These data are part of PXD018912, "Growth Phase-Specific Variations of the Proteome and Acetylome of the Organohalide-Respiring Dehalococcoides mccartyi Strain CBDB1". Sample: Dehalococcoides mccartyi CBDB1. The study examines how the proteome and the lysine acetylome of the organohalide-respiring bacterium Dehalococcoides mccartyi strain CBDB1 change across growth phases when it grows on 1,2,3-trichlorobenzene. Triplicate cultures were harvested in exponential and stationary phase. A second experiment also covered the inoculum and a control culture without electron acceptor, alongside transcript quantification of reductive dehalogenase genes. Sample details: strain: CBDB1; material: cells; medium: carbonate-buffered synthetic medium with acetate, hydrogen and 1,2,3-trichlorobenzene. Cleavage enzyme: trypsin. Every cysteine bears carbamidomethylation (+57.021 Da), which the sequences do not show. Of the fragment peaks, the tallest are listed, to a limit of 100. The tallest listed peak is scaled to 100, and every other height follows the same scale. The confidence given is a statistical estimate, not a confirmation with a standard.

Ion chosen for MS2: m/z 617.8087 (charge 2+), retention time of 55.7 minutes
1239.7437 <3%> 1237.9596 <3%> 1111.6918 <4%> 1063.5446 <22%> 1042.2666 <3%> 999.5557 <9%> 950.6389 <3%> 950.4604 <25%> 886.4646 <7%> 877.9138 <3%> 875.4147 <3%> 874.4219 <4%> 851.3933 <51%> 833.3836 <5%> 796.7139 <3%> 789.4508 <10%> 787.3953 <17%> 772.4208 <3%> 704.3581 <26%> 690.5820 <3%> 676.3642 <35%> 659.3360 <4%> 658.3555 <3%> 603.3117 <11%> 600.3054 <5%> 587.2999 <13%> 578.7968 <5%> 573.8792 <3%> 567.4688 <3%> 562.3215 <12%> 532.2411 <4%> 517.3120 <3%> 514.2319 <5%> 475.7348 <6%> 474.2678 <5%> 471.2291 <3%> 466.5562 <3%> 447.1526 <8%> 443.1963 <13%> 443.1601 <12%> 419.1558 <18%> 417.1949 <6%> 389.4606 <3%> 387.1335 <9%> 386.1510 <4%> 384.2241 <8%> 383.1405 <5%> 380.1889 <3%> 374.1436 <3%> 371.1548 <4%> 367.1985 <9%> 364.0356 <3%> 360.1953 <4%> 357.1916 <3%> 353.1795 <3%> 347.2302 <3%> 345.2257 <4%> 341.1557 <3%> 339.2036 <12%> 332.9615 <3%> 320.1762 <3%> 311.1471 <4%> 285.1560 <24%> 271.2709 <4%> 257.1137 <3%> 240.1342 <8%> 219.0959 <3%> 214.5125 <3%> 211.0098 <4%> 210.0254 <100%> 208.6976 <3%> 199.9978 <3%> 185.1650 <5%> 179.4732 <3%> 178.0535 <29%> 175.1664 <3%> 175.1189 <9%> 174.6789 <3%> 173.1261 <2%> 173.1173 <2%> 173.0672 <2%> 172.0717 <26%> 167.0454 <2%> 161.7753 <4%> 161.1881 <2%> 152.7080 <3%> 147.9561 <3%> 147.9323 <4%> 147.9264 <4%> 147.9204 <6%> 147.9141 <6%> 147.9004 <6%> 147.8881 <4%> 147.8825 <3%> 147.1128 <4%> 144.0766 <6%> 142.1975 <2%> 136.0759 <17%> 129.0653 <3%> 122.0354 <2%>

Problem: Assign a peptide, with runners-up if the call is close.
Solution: (+43.01)-QLVM(+15.99)TEEAVR
Certainty: 85%

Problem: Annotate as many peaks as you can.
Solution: 144.08 (a(1)), 172.07 (b(1)), 175.12 (y(1)), 285.16 (b(2)), 345.23 (y(3)), 360.20 (int LVM(+15.99)), 367.20 (b(3)-NH3), 384.22 (b(3)), 417.19 (y(7)-H2O^2), 474.27 (y(4)), 475.73 (y(8)^2), 514.23 (b(4)-NH3), 603.31 (y(5)), 704.36 (y(6)), 787.40 (y(7)-CH4SO), 833.38 (y(7)-H2O), 851.39 (y(7)), 886.46 (y(8)-CH4SO), 950.46 (y(8)), 1063.54 (y(9))